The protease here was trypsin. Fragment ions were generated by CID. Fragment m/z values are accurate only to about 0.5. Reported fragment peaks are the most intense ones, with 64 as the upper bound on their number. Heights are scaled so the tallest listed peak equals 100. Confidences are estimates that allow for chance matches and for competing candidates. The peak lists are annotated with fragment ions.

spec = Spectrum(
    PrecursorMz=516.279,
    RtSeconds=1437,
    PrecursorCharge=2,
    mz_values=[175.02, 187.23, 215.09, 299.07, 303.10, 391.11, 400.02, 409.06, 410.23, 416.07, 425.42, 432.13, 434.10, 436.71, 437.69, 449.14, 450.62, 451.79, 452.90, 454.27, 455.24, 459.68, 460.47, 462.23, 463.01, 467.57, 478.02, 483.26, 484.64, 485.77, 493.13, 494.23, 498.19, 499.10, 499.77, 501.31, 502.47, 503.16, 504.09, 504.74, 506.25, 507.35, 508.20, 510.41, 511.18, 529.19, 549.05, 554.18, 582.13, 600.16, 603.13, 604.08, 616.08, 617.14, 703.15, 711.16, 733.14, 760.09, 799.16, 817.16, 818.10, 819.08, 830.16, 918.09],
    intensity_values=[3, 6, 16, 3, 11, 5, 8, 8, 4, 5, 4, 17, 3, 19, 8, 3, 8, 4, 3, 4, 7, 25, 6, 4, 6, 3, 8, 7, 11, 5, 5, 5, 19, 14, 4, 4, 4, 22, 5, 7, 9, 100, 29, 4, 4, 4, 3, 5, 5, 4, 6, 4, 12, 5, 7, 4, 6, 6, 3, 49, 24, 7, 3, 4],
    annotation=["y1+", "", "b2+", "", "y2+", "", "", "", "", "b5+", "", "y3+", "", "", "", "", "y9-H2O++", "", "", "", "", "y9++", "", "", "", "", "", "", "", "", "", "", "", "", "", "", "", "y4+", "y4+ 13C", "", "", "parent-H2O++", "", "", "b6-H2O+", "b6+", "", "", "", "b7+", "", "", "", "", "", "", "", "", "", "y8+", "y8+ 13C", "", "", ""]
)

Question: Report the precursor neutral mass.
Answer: In daltons, 1030.543, from (m/z − 1.00728) × 2.

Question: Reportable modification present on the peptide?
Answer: No.

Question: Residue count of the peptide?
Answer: The peptide has 10 residues.

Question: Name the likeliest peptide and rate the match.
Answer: LTGGSLAEQR
Est. probability: 0.99

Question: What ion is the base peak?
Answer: Peak at m/z 507.35, assigned parent-H2O++: the whole peptide after loss of water.

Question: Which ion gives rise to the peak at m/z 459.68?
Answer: m/z 459.68 is y9++: the last 9 residues (TGGSLAEQR), charge 2+.

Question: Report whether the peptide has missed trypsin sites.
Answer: None present.

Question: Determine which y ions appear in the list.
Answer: y1, y2, y3, y4, y8 and y9.